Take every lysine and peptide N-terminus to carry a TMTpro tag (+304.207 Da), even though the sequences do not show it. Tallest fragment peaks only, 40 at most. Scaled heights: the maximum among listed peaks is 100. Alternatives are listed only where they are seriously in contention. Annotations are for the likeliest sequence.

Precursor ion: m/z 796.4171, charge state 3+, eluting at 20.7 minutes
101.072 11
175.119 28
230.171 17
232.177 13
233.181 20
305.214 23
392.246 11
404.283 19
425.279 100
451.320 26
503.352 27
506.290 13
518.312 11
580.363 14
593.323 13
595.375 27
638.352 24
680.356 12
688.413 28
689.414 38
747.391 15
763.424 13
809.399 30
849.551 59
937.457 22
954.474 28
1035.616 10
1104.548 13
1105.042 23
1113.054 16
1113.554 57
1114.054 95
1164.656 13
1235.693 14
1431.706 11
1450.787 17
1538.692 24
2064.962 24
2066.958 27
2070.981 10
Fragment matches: 451.32 y1, 580.36 y2, 849.55 y4, 425.28 y4²⁺, 1035.62 y6, 518.31 y6²⁺, 1164.66 y7, 1235.69 y8, 1450.79 y10, 392.25 b1, 506.29 b2, 593.32 b3, 680.36 b4, 809.40 b5, 937.46 b6, 1538.69 b12, 101.07 imm Q, 305.21 intact tag
Peptide matches:
1) SNSSEQSQAEADLREK [very high]
Modifications: only the fixed ones
Calculated mass: 2386.2221 Da
Precursor mass error: +3.1 ppm
Explained intensity: 42%
Backbone bonds with an ion: 12 of 15
From protein: Cingulin-like protein 1 (Cgnl1, Q6AW69)
Position in protein: 806-821
Neutral mass: 2386.229 Da

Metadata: Origin (species): Mus musculus. Recorded for this sample: run type: fraction series; material: liver; fraction: 15. Cleavage enzyme: trypsin. Mass spectrometer: Orbitrap Exploris 480. Fragmentation method: HCD.